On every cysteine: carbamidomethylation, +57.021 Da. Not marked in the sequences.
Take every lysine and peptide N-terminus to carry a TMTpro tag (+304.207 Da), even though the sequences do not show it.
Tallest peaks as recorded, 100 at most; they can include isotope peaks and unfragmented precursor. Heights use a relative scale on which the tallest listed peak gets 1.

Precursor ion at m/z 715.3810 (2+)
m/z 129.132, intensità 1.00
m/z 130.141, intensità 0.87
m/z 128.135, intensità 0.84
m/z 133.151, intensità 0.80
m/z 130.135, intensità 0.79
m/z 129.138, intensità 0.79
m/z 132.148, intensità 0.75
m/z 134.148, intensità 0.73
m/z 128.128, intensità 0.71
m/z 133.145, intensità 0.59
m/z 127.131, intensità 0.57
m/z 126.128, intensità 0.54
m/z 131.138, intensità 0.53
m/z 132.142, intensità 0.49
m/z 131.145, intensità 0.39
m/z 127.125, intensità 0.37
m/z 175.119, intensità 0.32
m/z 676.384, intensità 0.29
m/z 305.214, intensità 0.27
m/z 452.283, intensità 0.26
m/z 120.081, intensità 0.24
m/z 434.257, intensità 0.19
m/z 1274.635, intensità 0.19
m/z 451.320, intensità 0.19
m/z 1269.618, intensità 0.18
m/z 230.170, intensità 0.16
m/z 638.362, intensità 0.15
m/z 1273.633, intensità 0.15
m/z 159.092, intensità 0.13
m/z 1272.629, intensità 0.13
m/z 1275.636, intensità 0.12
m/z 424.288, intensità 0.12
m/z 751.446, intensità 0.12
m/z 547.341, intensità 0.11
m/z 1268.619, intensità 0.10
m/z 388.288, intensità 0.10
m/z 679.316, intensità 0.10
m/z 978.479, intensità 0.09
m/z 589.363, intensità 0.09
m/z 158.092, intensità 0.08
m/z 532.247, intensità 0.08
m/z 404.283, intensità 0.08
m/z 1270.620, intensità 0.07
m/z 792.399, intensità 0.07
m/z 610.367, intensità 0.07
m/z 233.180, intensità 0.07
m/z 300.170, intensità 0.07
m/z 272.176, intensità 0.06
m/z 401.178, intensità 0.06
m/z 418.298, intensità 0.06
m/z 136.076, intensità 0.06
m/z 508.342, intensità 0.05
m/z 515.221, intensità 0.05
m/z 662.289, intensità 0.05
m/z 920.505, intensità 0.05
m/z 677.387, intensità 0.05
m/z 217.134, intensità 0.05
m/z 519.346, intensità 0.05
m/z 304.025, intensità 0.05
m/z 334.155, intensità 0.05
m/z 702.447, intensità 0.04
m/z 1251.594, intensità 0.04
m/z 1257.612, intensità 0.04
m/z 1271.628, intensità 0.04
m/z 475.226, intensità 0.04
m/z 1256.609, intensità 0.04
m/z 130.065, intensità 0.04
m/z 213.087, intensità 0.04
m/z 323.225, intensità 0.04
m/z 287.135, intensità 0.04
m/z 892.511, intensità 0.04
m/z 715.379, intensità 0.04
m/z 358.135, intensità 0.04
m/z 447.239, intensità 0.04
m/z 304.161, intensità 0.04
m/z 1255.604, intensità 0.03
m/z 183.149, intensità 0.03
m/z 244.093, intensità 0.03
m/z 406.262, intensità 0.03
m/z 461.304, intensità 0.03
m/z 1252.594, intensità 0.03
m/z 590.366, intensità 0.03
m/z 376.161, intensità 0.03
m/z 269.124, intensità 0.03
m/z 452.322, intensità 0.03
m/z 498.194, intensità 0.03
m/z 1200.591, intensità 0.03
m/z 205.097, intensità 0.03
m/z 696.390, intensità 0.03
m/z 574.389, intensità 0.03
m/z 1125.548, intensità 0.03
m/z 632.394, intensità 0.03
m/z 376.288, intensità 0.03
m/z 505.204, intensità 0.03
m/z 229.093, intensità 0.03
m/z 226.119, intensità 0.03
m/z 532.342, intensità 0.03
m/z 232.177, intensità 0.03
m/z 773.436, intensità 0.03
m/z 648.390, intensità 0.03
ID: FWLFGGNER (prob. 99%)
PTMs: only the fixed ones | Chemical formula: C62[13C]7H97N15[15N]2O16 | Monoisotopic mass: 1428.7475 Da | Error: -0.0 ppm | Intensity explained: 77% | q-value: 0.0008 | From protein: Glycine N-acyltransferase (Glyat, Q5PQT3) | Residues: 184-192 | Precursor neutral mass: 1428.747 Da | Stretches of unproven order: G6-N7
Ion assignments: 120.081 -> imm(F), 126.128 -> tag reporter, 127.125 -> tag reporter, 127.131 -> tag reporter, 128.128 -> tag reporter, 128.135 -> tag reporter, 129.132 -> tag reporter, 129.138 -> tag reporter, 130.135 -> tag reporter, 130.141 -> tag reporter, 131.138 -> tag reporter, 131.145 -> tag reporter, 132.142 -> tag reporter, 132.148 -> tag reporter, 133.145 -> tag reporter, 133.151 -> tag reporter, 134.148 -> tag reporter, 158.092 -> y1-NH3, 159.092 -> imm(W), 175.119 -> y1, 229.093 -> int(GGN), 287.135 -> y2-NH3, 304.161 -> y2, 305.214 -> cleaved tag, 358.135 -> int(GGNE), 376.161 -> int(FGGN), 401.178 -> y3-NH3, 424.288 -> a1, 447.239 -> int(WLF), 452.283 -> b1, 475.226 -> y4, 515.221 -> y5-NH3, 532.247 -> y5, 610.367 -> a2, 638.362 -> b2, 662.289 -> y6-NH3, 679.316 -> y6, 715.379 -> precursor++, 751.446 -> b3, 792.399 -> y7, 978.479 -> y8

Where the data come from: The sample derives from Rattus norvegicus. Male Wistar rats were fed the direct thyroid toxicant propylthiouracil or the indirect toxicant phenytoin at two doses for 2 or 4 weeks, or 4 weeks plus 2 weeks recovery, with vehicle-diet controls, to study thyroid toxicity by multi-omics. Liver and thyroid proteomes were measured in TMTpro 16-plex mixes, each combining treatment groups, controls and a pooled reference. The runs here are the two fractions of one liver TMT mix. Recorded for this sample: strain: Wistar (RjHan:WI), male; material: liver; fraction: 1. Protease: trypsin. Setup: Q Exactive HF, HCD.